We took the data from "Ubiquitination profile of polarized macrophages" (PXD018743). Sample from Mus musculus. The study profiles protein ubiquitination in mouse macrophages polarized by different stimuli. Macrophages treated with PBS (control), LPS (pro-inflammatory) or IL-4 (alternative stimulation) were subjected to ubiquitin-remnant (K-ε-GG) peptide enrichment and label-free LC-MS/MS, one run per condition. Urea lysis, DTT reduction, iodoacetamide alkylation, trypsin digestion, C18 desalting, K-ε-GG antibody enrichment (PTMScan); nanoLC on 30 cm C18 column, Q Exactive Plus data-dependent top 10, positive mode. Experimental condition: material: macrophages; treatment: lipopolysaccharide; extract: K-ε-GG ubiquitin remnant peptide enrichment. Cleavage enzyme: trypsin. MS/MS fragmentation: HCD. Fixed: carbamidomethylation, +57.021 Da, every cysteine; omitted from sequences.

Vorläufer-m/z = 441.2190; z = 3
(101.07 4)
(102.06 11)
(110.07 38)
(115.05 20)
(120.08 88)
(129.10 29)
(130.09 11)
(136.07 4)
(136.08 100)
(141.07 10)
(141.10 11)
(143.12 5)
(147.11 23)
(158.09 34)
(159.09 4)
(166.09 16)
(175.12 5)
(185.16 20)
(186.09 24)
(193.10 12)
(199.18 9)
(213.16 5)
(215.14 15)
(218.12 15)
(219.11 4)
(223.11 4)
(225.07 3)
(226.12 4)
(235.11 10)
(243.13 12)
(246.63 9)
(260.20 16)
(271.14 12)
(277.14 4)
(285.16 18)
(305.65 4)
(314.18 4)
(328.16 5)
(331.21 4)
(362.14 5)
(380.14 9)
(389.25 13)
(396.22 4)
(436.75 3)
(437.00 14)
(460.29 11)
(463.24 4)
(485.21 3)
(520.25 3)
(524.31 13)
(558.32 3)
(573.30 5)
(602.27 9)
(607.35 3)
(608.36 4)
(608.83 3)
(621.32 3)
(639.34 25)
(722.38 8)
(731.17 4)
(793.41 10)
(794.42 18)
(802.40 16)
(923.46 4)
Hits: {"GK(+114.04)GYYDTYLK": "very strong, 99%"}
Calculated mass: 1320.6350 Da | Precursor error: +0.1 ppm | Explained intensity: 31% | Cleavages seen: 5 of 9 | Measured neutral mass: 1320.635 Da | Residues whose order the peaks leave open: G1-Y4, T7-Y8
Ion assignments:
129.10	y1-H2O
130.09	y1-NH3
136.08	imm. Y
147.11	y1
260.20	y2
362.14	internal YDT-H2O
380.14	internal YDT
520.25	b4
524.31	y4
621.32	y5-H2O
639.34	y5
802.40	y6